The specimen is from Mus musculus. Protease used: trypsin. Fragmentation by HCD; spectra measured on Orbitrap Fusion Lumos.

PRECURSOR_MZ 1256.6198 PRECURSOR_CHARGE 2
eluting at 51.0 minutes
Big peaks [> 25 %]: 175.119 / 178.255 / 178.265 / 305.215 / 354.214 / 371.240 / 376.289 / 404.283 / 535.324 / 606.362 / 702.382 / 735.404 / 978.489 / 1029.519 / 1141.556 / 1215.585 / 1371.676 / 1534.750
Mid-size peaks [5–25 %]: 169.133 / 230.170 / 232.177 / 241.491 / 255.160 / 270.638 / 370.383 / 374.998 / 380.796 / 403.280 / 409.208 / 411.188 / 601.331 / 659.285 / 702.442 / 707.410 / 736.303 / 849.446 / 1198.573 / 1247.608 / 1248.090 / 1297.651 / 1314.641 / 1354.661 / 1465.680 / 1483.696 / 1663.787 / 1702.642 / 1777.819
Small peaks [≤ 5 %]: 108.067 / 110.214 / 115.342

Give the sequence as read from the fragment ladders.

Precursor (2+) at m/z 1256.6198: neutral mass 2511.225 Da.

y ladder from the C-terminus, baseline water + proton = 19.018:
y1 175.119: +156.101 = R
y3 371.240: +196.121 = a gap that may be P + V (this step gives no order)
y5 601.331: +230.091 = a gap that may be E + T, or M + V (this step gives no order)
y6 702.382: +101.051 = T
y? 1029.519: +327.137 = an open gap
y? 1215.585: +186.066 = a gap that may be W, or A + D, or E + G (this step gives no order)
y? 1371.676: +156.091 = a gap that may be R, or G + V (this step gives no order)
y? 1534.750: +163.074 = Y
y? 1663.787: +129.037 = E
y? 1777.819: +114.032 = N
Spacing between the final y ion and MH+: 734.41 = an open gap

b ions read from the N-terminal end; the starting point is a proton (1.007):
b1 404.283: +403.276 = V with the terminal +304.21
b2 535.324: +131.041 = M
b3 606.362: +71.038 = A
b4 735.404: +129.042 = E
b5 849.446: +114.042 = N
b6 978.489: +129.043 = E
b7 1141.556: +163.067 = Y
b8 1198.573: +57.017 = G
b9 1297.651: +99.078 = V
b10 1354.661: +57.010 = G
b11 1483.696: +129.035 = E

The steps fix (+304.21)-VMAENEYGVGE{327.137}T{230.091}{196.121}R, where a mass stands for residues that they leave open.

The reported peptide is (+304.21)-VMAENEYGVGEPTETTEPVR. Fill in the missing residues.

PTE accounts for the 327.137 gap (calc. 327.143).
TE accounts for the 230.091 gap (calc. 230.090).
PV accounts for the 196.121 gap (calc. 196.121).
Total: 2511.212 Da calculated, 2511.225 Da from the precursor.

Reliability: 99%
Explained peaks: 404.283 = b1, 1029.519 = y9, 371.240 = y3, 535.324 = b2, 376.289 = a1, 305.215 = cleaved tag, 606.362 = b3, 1215.585 = y11, 702.382 = y6, 978.489 = b6, 735.404 = b4, 1534.750 = y14, 175.119 = y1, 1371.676 = y13, 354.214 = y3-NH3, 1141.556 = b7, 1198.573 = b8, 849.446 = b5, 1777.819 = y16, 1247.608 = p-H2O++, 1297.651 = b9, 707.410 = a4, 1483.696 = b11, 601.331 = y5, 1663.787 = y15, 659.285 = internal PTETTE, 1354.661 = b10, 1248.090 = p-NH3++